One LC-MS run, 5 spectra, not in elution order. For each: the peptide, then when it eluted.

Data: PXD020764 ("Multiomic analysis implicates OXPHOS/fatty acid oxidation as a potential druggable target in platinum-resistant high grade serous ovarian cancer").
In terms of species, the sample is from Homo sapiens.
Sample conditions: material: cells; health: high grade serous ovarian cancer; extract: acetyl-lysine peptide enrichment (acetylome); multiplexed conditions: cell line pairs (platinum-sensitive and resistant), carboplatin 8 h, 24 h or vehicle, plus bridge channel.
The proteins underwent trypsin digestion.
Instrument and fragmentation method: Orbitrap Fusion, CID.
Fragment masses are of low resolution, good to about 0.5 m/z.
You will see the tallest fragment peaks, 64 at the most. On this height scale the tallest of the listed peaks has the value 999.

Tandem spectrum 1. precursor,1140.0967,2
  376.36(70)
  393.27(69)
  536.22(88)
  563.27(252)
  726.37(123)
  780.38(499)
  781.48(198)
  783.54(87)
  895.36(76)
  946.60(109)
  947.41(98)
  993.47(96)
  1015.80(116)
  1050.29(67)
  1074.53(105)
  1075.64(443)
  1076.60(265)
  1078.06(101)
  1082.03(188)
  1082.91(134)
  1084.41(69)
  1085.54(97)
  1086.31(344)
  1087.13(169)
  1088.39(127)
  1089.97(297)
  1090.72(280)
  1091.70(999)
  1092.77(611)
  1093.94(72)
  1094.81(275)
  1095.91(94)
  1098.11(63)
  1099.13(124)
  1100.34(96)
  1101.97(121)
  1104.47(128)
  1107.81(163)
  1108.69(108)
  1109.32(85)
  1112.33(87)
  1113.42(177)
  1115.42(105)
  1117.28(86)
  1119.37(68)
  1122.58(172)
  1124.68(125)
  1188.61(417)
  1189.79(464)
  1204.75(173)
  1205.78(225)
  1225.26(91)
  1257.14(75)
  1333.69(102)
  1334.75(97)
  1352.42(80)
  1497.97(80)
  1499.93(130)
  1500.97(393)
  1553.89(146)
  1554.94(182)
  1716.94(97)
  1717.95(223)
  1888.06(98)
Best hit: [TMT6plex]-YK[Acetyl]YGYEIPVDMLC[Carbamidomethyl]K[TMT6plex]
ID confidence: 99%
Interpreted peaks: 376.36 [y1]; 780.38 [y4]; 895.36 [y5]; 1091.70 [y7]; 1204.75 [y8]; 1333.69 [y9]; 1553.89 [y11]; 1716.94 [y12]; 393.27 [b1]; 563.27 [b2]; 726.37 [b3]; 783.54 [b4]; 946.60 [b5]; 1075.64 [b6]; 1188.61 [b7]; 1499.93 [b10]; 1074.53 [y7-NH3]; 781.48 [y4 iso1]; 1076.60 [b6 iso1]; 1092.77 [y7 iso1]; 1334.75 [y9 iso1]
Elution time: 117.9 minutes

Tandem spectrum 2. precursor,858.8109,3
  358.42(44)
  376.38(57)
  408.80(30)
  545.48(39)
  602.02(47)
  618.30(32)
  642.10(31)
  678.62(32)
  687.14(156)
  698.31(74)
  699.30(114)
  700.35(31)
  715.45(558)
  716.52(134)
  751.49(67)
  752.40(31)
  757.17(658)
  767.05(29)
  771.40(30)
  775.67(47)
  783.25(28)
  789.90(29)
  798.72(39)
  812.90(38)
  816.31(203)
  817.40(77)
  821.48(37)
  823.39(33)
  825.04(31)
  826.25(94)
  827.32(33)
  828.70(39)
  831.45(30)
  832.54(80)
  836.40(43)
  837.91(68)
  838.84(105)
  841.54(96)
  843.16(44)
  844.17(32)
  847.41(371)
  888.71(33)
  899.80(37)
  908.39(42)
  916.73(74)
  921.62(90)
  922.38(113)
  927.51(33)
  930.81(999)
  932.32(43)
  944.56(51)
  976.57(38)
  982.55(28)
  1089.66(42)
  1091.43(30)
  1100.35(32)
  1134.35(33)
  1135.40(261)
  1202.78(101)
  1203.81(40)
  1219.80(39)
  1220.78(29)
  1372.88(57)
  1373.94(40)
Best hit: [TMT6plex]-DQLIYNLLK[Acetyl]EEQTPQNK[TMT6plex]
ID confidence: 99%
Interpreted peaks: 376.38 [y1]; 715.45 [y4]; 408.80 [y5^2+]; 944.56 [y6]; 699.30 [b4]; 976.57 [b6]; 1089.66 [b7]; 751.49 [b10^2+]; 816.31 [b11^2+]; 930.81 [b13^2+]; 921.62 [b13-H2O^2+]; 687.14 [b9^2+ or y9^2+]; 1202.78 [b8 or y8]; 700.35 [b4 iso1]; 716.52 [y4 iso1]
Elution time: 116.8 minutes

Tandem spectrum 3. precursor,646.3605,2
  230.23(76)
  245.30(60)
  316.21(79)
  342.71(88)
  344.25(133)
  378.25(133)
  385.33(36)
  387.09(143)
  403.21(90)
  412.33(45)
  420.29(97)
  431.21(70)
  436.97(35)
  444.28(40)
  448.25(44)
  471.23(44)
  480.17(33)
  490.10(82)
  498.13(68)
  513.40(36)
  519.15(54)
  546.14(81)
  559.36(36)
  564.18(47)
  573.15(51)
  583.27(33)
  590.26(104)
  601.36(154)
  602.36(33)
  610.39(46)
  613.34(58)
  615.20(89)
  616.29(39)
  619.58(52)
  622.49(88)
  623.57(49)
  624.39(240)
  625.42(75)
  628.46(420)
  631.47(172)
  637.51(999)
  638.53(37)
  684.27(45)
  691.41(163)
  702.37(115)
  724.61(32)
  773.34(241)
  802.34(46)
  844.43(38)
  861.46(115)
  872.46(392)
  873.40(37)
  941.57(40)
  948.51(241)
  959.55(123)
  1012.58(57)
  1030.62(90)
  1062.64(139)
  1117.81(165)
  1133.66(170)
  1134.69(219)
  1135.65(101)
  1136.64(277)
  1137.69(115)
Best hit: [TMT6plex]-NSK[Acetyl]TAVSASR
ID confidence: 99%
Interpreted peaks: 420.29 [y4]; 590.26 [y6]; 691.41 [y7]; 861.46 [y8]; 948.51 [y9]; 344.25 [b1]; 431.21 [b2]; 601.36 [b3]; 702.37 [b4]; 773.34 [b5]; 872.46 [b6]; 959.55 [b7]; 1030.62 [b8]; 583.27 [b3-H2O]; 941.57 [b7-H2O]; 1012.58 [b8-H2O]; 403.21 [a2 or y4-NH3]; 637.51 [prec-H2O^2+]; 602.36 [b3 iso1]; 873.40 [b6 iso1]
Elution time: 11.5 minutes

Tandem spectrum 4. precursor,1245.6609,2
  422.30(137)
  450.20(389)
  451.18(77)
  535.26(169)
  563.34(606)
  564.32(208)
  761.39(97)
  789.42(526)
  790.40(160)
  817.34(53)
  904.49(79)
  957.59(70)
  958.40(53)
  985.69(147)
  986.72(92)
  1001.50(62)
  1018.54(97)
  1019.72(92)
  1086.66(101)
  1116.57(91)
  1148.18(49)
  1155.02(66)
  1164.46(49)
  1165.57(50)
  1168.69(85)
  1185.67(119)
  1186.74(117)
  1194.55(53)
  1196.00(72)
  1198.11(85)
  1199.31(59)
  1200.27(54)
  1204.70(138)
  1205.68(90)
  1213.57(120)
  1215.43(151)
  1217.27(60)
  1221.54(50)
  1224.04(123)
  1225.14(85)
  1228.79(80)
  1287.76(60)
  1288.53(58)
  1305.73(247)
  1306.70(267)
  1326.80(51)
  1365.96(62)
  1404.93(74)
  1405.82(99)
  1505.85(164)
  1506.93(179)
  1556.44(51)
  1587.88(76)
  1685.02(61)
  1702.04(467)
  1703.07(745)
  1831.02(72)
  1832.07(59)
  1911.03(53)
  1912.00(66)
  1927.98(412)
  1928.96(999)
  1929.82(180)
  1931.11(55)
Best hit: [TMT6plex]-GYLPEPVTVTWNSGTLTNGVR
ID confidence: 99%
Interpreted peaks: 817.34 [y8]; 904.49 [y9]; 1018.54 [y10]; 1204.70 [y11]; 1305.73 [y12]; 1404.93 [y13]; 1505.85 [y14]; 1702.04 [y16]; 1831.02 [y17]; 1927.98 [y18]; 450.20 [b2]; 563.34 [b3]; 789.42 [b5]; 985.69 [b7]; 1086.66 [b8]; 1185.67 [b9]; 1001.50 [y10-NH3]; 1287.76 [y12-H2O]; 1587.88 [y15-NH3]; 1685.02 [y16-NH3]; 1911.03 [y18-NH3]; 1168.69 [b9-NH3]; 422.30 [a2]; 535.26 [a3]; 761.39 [a5]; 957.59 [a7]; 451.18 [b2 iso1]; 564.32 [b3 iso1]; 790.40 [b5 iso1]; 986.72 [b7 iso1]; 1205.68 [y11 iso1]; 1506.93 [y14 iso1]; 1912.00 [y18-NH3 iso1]
Elution time: 113.1 minutes

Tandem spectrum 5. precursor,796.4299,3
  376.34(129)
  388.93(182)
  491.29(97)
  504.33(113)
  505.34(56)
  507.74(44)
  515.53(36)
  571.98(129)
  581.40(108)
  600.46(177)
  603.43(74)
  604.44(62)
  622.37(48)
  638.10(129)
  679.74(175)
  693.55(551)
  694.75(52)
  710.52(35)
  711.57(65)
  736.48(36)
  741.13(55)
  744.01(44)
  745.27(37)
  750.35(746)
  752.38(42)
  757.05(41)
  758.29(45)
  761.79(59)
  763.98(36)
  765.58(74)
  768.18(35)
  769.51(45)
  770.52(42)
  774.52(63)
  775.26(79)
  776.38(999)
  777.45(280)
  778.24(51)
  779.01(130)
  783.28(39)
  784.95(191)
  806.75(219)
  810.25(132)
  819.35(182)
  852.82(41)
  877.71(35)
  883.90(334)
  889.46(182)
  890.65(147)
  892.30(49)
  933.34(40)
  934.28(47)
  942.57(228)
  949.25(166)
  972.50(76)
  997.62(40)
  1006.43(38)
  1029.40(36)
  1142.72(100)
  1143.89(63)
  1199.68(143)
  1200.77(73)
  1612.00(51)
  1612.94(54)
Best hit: [TMT6plex]-TYDTYVGIGWLIPGMDK[TMT6plex]
ID confidence: 99%
Interpreted peaks: 376.34 [y1]; 491.29 [y2]; 622.37 [y3]; 776.38 [y5]; 388.93 [y5^2+]; 889.46 [y6]; 710.52 [b4]; 972.50 [b6]; 1142.72 [b8]; 571.98 [b8^2+]; 1199.68 [b9]; 600.46 [b9^2+]; 693.55 [b10^2+]; 750.35 [b11^2+]; 1612.00 [b12]; 806.75 [b12^2+]; 883.90 [b14^2+]; 949.25 [b15^2+]; 741.13 [b11-H2O^2+]; 997.62 [b16-H2O^2+]; 581.40 [a3]; 679.74 [y10^2+ or y4]; 777.45 [y5 iso1]; 1143.89 [b8 iso1]; 1200.77 [b9 iso1]; 1612.94 [b12 iso1]
Elution time: 163.3 minutes